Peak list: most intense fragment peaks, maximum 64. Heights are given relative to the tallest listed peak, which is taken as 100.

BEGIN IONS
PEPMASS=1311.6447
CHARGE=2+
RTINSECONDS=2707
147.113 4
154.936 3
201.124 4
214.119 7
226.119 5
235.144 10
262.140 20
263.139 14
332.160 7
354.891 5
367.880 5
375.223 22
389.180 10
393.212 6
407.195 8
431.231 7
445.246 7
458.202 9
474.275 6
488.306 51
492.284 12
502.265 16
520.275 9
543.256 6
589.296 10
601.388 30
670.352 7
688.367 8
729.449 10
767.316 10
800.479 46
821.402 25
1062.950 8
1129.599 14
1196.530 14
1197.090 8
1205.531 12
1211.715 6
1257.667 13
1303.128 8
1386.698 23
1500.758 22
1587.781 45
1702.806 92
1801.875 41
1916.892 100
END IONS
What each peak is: 147.113 = y1 | 262.140 = y2 | 375.223 = y3 | 488.306 = y4 | 601.388 = y5 | 729.449 = y6 | 800.479 = y7 | 1129.599 = y10 | 1257.667 = y11 | 1386.698 = y12 | 1500.758 = y13 | 1587.781 = y14 | 1702.806 = y15 | 1801.875 = y16 | 1916.892 = y17 | 263.139 = b2 | 407.195 = b4 | 520.275 = b5 | 821.402 = b8 | 389.180 = b4-18 | 502.265 = b5-18 | 589.296 = b6-18 | 688.367 = b7-18 | 235.144 = a2 | 492.284 = a5 | 1303.128 = precursor-17^2 | 201.124 = int. SL
Peptide candidates:
* YVGSLSVDVDSNEQDDVAQILLDK - 99%
Mods: none
Molecular formula: C112H180N28O44
Theoretical neutral mass: 2621.2708 Da
Matched intensity: 83%
Protein: Probable alpha,alpha-trehalose-phosphate synthase [UDP-forming] 7 (TPS7, Q9LMI0)
Location: 104-127

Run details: The sample comes from Arabidopsis thaliana. Enzymatic digestion was performed using trypsin.